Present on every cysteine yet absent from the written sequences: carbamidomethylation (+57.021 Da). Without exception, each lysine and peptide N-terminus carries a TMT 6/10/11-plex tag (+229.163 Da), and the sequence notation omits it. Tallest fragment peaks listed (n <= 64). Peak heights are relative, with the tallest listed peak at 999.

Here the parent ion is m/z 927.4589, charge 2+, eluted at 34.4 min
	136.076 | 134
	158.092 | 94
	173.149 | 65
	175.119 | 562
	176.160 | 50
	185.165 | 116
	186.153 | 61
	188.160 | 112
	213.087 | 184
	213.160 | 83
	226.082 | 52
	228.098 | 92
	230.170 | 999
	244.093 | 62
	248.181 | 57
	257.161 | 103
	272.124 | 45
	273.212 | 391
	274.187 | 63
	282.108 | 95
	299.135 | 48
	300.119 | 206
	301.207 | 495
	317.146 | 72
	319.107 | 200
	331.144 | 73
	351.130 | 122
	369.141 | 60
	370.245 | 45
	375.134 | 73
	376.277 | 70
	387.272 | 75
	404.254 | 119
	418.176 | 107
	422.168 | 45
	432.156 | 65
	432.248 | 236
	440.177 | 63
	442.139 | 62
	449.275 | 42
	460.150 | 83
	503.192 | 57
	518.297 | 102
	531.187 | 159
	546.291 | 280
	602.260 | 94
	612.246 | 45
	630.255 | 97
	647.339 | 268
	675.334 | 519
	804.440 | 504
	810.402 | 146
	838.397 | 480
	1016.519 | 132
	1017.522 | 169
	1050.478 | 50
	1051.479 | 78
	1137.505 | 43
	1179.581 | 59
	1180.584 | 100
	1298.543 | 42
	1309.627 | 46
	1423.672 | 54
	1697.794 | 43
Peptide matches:
* AMNEYPDSCAVLVR - 0.99
Elemental formula: C76[13C]4H129N20[15N]O25S2; Theoretical neutral mass: 1852.9014 Da; Mass error: +1.0 ppm; Bonds covered: 10 of 13; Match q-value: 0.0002; Protein match: Methylthioribulose-1-phosphate dehydratase (Apip, D3ZUI1); Protein's organism: Rattus norvegicus; Residues the ladder does not order: P6-D7, C9-V11
Fragment assignments:
m/z 175.119: y1
m/z 274.187: y2
m/z 387.272: y3
m/z 804.440: y7
m/z 1016.519: y9
m/z 1179.581: y10
m/z 301.207: b1
m/z 432.248: b2
m/z 546.291: b3
m/z 675.334: b4
m/z 838.397: b5
m/z 1050.478: b7
m/z 1137.505: b8
m/z 158.092: y1-NH3
m/z 257.161: y2-NH3
m/z 370.245: y3-NH3
m/z 273.212: a1
m/z 404.254: a2
m/z 518.297: a3
m/z 647.339: a4
m/z 810.402: a5
m/z 185.165: int(VL-CO)
m/z 213.087: int(PD)
m/z 213.160: int(VL)
m/z 226.082: int(NE-H2O)
m/z 244.093: int(NE)
m/z 282.108: int(PDS-H2O)
m/z 300.119: int(PDS)
m/z 319.107: int(SCA)
m/z 331.144: int(CAV)
m/z 375.134: int(MNE)
m/z 418.176: int(SCAV)
m/z 460.150: int(PDSC)
m/z 531.187: int(PDSCA)
m/z 630.255: int(PDSCAV)
m/z 136.076: imm Y
m/z 230.170: cleaved tag
m/z 1017.522: y9 isotope

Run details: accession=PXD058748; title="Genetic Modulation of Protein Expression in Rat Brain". Species of origin: Rattus norvegicus. The proteins had been digested by trypsin. The instrument was Orbitrap Fusion, and the fragmentation method was HCD.